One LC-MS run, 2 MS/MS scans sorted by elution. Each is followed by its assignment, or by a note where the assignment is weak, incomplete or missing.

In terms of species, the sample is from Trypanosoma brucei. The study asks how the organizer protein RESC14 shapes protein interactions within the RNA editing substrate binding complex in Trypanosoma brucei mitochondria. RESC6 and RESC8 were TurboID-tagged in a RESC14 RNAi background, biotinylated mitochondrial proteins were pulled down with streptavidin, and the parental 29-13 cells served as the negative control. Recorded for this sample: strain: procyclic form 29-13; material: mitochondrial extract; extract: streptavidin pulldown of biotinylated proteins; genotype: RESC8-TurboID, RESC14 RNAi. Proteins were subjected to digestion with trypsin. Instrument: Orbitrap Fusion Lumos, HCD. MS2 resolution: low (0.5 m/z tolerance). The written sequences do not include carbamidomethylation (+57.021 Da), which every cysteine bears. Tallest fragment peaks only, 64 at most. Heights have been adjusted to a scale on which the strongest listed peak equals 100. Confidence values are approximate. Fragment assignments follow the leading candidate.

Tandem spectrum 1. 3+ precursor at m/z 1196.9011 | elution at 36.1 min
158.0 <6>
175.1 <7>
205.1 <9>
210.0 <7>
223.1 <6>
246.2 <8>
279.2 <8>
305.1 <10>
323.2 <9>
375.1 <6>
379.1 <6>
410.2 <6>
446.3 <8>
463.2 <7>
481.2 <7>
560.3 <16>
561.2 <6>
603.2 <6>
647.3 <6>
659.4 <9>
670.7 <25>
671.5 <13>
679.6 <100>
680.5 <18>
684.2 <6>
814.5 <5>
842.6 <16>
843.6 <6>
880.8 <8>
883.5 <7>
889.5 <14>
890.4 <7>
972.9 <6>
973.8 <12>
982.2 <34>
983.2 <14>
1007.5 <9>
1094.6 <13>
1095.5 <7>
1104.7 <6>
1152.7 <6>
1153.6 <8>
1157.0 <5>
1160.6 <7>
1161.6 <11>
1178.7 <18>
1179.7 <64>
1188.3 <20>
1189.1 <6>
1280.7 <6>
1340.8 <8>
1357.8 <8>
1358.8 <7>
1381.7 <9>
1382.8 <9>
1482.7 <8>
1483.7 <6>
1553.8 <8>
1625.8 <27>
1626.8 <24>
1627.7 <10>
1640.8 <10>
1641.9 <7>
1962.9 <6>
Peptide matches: unknown

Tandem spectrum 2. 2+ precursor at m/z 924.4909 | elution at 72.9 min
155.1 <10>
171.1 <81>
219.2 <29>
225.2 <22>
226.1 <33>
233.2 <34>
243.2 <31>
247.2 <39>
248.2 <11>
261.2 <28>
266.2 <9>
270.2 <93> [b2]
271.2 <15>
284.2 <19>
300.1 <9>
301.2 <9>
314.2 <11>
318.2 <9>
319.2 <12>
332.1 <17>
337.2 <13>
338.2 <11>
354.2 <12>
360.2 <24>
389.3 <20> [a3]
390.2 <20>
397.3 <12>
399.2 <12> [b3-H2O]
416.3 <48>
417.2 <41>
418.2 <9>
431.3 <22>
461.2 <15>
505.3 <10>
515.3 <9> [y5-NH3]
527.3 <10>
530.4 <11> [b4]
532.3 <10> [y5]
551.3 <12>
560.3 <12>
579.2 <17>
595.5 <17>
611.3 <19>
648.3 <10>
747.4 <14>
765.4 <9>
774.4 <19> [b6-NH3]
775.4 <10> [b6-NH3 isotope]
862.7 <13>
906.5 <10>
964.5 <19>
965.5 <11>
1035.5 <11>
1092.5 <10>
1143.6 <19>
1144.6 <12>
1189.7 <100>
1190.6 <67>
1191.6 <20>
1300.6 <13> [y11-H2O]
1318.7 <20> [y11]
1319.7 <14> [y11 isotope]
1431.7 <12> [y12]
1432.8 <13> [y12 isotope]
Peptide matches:
1. RIFLFNHM(+15.99)LKNEGGR - 0.65